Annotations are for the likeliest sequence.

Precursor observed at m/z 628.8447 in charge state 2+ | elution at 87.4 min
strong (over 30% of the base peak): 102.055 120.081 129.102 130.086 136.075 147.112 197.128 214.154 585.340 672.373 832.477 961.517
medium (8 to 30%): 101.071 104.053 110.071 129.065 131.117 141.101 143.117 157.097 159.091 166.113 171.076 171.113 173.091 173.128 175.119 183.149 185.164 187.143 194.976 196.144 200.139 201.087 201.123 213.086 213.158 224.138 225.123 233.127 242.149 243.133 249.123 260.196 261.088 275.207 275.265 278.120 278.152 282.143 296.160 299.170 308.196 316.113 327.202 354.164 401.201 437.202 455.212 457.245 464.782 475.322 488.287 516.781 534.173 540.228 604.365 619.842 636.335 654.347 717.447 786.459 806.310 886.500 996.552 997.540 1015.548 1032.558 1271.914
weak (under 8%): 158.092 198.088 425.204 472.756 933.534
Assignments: 147.11 (y_1), 278.15 (y_2), 488.29 (y_4), 585.34 (y_5), 672.37 (y_6), 886.50 (y_8), 1015.55 (y_9), 242.15 (b_2), 129.10 (y_1-18), 130.09 (y_1-17), 997.54 (y_9-18), 224.14 (b_2-18), 225.12 (b_2-17), 354.16 (b_3-17), 455.21 (b_4-17), 654.35 (b_6-18), 101.07 (a_1), 214.15 (a_2), 619.84 (precursor-18^2+), 282.14 (SPP internal), 308.20 (PPI internal), 102.06 (immonium E), 104.05 (immonium M)
Call: QLETLSPPIMK (confidence 0.90)
Modified residues: none | Elemental formula: C56H97N13O17S | Precursor error: -7.8 ppm | Bonds covered: 7 of 10 | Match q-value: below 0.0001 | Residues whose order the peaks leave open: Q1-L2, T4-L5, P8-I9

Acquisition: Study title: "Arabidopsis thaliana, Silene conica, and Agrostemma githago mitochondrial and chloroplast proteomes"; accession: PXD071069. Sample details: organism: Arabidopsis thaliana; strain: Col-0; material: purified chloroplasts from rosette leaves; time: about 9 weeks after sowing; medium: potting mix, short day (10 h light); extract: PreOmics iST lysis, S-trap tryptic digest. The digestion used trypsin. Data were collected with HCD fragmentation on Q Exactive HF.